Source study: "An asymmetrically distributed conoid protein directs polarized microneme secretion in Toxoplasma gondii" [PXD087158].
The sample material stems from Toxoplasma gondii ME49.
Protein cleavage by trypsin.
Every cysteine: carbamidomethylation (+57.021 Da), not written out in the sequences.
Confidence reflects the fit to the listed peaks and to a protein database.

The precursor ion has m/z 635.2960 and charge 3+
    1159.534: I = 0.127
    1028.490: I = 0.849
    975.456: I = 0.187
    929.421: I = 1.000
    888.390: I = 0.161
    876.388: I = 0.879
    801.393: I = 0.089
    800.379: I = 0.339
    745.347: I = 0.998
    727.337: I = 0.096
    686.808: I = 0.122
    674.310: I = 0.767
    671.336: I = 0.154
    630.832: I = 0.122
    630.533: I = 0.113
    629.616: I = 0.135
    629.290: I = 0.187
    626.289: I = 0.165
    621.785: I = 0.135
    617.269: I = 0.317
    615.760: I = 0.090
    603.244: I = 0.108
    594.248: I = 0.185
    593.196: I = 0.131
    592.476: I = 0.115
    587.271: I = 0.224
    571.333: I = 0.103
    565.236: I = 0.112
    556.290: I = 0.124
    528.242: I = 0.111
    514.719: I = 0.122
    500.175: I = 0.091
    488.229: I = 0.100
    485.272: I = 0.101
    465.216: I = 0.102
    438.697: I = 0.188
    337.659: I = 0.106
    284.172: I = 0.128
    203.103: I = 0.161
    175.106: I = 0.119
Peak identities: {"y2 +HK": 284.172, "y6": 674.310, "y6++": 337.659, "y7 +A": 745.347, "y8 +M": 876.388, "y8++": 438.697, "y9 +V": 975.456, "y9++": 488.229, "y11++ +EE": 617.269, "y16++": 888.390, "b4": 485.272, "b6 +AD": 671.336, "b7 +E": 800.379, "b8 +E": 929.421, "b8++": 465.216, "b9 +V": 1028.490, "b10 +M": 1159.534, "y7-H2O": 727.337, "p-H2O+++": 629.290, "p-NH3+++": 629.616}
Matches: {"KNLEADEEVMASSSEHK": "almost certain, 99%"}
PTMs: none
Calculated mass: 1902.8629 Da
Explained intensity: 73%
Bond coverage: 9 of 16
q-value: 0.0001
Protein match: Splicing factor Cactin (TGME49_244380, S8GPP8)
Protein positions: 542-558
Measured neutral mass: 1902.866 Da
Residues whose order the peaks leave open: N2-E4, A5-D6, S12-E15, H16-K17